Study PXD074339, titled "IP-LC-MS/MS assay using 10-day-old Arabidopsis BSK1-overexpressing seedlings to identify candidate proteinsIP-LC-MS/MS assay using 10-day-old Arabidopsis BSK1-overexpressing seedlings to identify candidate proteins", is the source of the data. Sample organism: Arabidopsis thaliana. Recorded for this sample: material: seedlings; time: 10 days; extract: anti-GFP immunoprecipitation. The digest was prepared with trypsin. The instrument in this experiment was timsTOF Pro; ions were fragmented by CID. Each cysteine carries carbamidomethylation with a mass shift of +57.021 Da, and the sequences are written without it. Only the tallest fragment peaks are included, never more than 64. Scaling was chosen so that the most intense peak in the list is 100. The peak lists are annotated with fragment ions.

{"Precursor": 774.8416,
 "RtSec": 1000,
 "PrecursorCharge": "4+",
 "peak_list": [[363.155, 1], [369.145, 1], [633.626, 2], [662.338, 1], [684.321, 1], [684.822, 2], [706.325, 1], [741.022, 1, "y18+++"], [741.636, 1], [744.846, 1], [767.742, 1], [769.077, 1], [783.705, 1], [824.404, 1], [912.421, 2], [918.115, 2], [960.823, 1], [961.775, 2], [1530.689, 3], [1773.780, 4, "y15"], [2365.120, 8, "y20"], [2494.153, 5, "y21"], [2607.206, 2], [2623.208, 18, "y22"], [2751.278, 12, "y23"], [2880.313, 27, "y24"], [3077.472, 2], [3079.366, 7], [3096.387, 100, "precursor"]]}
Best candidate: SEEQEEGSYRKPSYGRSEEQEEGSYR
Estimated confidence: 0.90
Modified residues: none | Formula: C127H190N38O53 | Theoretical neutral mass: 3095.3340 Da | Error: +1.0 ppm | Matched intensity: 82% | Bond coverage: 7 of 25 | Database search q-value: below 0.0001 | Organism: Arabidopsis thaliana